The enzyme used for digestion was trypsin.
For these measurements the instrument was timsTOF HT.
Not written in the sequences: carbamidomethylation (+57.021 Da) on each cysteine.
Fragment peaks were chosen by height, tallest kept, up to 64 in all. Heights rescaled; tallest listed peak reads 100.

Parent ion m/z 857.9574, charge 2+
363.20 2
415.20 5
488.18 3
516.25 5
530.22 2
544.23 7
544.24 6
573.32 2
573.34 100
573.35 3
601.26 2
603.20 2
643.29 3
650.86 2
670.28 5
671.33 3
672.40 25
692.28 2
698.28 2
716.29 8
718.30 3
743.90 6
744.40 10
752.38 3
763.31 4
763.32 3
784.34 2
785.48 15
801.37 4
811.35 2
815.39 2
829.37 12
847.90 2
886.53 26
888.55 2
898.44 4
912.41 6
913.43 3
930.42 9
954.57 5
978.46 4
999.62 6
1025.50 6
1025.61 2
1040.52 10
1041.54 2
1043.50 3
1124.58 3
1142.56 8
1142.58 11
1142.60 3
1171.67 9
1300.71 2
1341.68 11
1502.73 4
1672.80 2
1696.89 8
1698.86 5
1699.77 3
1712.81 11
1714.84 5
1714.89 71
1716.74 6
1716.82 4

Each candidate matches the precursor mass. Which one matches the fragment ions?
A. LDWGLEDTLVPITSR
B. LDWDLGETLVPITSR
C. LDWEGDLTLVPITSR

C, namely LDWEGDLTLVPITSR.

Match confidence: secure, 99%
Peak identities: 363.20 [y3]; 415.20 [b3]; 488.18 [int. DWEG]; 516.25 [a4]; 544.24 [b4]; 573.34 [y5]; 601.26 [b5]; 650.86 [y12(2+)]; 672.40 [y6]; 698.28 [b6-18]; 716.29 [b6]; 743.90 [y13(2+)]; 744.40 [y13(2+) M+1]; 785.48 [y7]; 811.35 [b7-18]; 829.37 [b7]; 886.53 [y8]; 912.41 [b8-18]; 930.42 [b8]; 999.62 [y9]; 1025.50 [b9-18]; 1043.50 [b9]; 1142.58 [b10]; 1171.67 [y11]; 1300.71 [y12]; 1714.89 [precursor]